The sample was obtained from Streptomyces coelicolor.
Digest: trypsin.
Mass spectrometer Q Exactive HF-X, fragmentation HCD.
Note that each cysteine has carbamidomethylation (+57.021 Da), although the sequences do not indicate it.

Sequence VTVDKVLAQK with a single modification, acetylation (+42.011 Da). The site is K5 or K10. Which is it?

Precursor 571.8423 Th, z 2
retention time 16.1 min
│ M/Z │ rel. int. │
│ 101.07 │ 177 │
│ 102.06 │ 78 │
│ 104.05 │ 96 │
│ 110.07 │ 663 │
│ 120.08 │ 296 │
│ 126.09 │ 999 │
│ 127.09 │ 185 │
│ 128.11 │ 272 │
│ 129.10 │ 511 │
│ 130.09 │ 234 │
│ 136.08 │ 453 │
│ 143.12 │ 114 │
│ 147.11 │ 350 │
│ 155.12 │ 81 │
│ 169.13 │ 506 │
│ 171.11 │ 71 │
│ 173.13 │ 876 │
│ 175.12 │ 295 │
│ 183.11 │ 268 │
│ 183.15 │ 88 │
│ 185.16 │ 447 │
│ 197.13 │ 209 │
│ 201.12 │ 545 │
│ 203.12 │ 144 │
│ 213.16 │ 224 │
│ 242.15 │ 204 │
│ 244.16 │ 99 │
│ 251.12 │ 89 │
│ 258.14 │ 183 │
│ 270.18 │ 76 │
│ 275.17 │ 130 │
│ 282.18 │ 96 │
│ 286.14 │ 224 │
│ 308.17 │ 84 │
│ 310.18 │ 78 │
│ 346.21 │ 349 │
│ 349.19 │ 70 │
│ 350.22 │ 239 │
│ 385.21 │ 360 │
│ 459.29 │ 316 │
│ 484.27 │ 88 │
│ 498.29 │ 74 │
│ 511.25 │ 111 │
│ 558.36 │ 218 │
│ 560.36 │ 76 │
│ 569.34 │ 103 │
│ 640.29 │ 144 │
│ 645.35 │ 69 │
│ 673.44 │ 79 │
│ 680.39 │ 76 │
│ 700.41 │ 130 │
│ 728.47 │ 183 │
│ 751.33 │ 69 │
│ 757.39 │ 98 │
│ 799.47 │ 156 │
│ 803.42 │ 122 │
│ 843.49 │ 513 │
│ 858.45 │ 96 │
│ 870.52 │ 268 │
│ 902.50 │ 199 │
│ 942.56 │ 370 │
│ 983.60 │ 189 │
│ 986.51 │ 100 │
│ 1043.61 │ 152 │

The modification is placed on K5, which gives VTVDK[+42.0106]VLAQK. Looking at y1 at 147.11, y3 at 346.21 and y4 at 459.29, the match is with K5, not with K10.

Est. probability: 99%
Peaks accounted for: 126.09 (Imm-K(ac)-17) | 173.13 (a2) | 201.12 (b2) | 843.49 (y7) | 129.10 (y1-18) | 942.56 (y8) | 385.21 (VDK[+42.0106] internal) | 147.11 (y1) | 346.21 (y3) | 459.29 (y4) | 183.11 (b2-18) | 130.09 (y1-17) | 558.36 (y5) | 728.47 (y6) | 258.14 (y2-17) | 101.07 (Imm-Q) | 1043.61 (y9) | 275.17 (y2) | 143.12 (Imm-K(ac)) | 282.18 (b3-18) | 484.27 (VDK[+42.0106]V internal) | 498.29 (DK[+42.0106]VL internal)